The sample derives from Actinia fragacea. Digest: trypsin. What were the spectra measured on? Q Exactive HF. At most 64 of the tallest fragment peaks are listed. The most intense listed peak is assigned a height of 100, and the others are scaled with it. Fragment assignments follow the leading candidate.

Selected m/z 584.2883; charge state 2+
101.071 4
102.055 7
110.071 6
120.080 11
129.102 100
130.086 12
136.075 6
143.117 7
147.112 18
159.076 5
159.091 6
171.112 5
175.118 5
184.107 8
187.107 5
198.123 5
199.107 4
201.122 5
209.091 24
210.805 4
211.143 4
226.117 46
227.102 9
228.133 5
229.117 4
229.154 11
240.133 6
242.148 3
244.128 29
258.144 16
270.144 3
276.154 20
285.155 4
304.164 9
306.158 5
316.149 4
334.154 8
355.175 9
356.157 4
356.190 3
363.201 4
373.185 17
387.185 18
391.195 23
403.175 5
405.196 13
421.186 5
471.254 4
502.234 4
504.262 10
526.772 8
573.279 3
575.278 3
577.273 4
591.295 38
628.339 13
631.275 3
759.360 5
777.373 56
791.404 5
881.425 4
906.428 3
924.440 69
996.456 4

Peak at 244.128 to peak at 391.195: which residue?
Measured gap 147.067 versus residue mass 147.068: a match to phenylalanine (F).

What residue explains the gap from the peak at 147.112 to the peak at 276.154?
The separation is 129.042, consistent with glutamate (E) at residue mass 129.043.

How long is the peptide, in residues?
It has 9 residues.

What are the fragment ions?
- y1, 147.112
- y2, 276.154
- y3, 405.196
- y4, 504.262
- y5, 591.295
- y6, 777.373
- y7, 924.440
- y8²⁺, 526.772
- b2, 244.128
- b3, 391.195
- b4, 577.273
- y1-H2O, 129.102
- y1-NH3, 130.086
- y2-H2O, 258.144
- y3-H2O, 387.185
- y5-H2O, 573.279
- y6-H2O, 759.360
- y7-H2O, 906.428
- b2-H2O, 226.117
- b2-NH3, 227.102
- b3-H2O, 373.185
- a3, 363.201
- p-H2O²⁺, 575.278
- int SV, 187.107
- int VE-CO, 201.122
- int VE, 229.117
- int FW-CO, 306.158
- int SVE, 316.149
- int FW, 334.154
- int FWS-H2O, 403.175
- int FWS, 421.186
- Imm-E, 102.055
- Imm-F, 120.080
- Imm-W, 159.091

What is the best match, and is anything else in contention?
DKFWSVEEK - 99%

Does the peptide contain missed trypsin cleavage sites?
Yes: after K2 (1 in all).

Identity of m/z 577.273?
The signal at m/z 577.273 is annotated b4: the first 4 residues (DKFW), charge 1+.

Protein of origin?
Drebrin-like protein B (LOC116297894, A0A6P8I2N6, Actinia tenebrosa), residues 175 to 183.

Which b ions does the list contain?
b2, b3 and b4.